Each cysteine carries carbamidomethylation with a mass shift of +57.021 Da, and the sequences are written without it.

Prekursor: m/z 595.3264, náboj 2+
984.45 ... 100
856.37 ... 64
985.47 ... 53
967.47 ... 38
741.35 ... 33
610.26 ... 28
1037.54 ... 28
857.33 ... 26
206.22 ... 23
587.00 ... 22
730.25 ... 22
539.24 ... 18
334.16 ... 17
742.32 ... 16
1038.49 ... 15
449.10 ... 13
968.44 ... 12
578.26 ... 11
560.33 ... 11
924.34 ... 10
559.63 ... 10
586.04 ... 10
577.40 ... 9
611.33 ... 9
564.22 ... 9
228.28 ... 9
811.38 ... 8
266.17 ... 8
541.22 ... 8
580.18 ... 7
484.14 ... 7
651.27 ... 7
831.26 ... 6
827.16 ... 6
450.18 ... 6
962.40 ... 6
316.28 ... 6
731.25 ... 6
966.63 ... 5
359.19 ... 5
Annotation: 266.17 [y2], 539.24 [y4], 610.26 [y5], 741.35 [y6], 856.37 [y7], 984.45 [y8], 206.22 [b2], 334.16 [b3], 449.10 [b4], 580.18 [b5], 651.27 [b6], 811.38 [b7], 924.34 [b8], 1037.54 [b9], 316.28 [b3-H2O], 611.33 [y5 isotope], 742.32 [y6 isotope], 857.33 [y7 isotope], 985.47 [y8 isotope], 1038.49 [b9 isotope]
Match: AK[Label:13C(6)]QDMACLLK[Label:13C(6)] (confidence 99%)
Calculated mass: 1188.6398 Da
Mass error: -1.3 ppm
Share of listed intensity explained: 69%

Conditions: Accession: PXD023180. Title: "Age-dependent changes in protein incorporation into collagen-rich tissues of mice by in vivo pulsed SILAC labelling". The sample material stems from Mus musculus. Sample details: treatment: pulsed SILAC heavy lysine diet. Cleaved with trypsin. Fragmentation mode: CID. Fragment masses are of low resolution, good to about 0.5 m/z.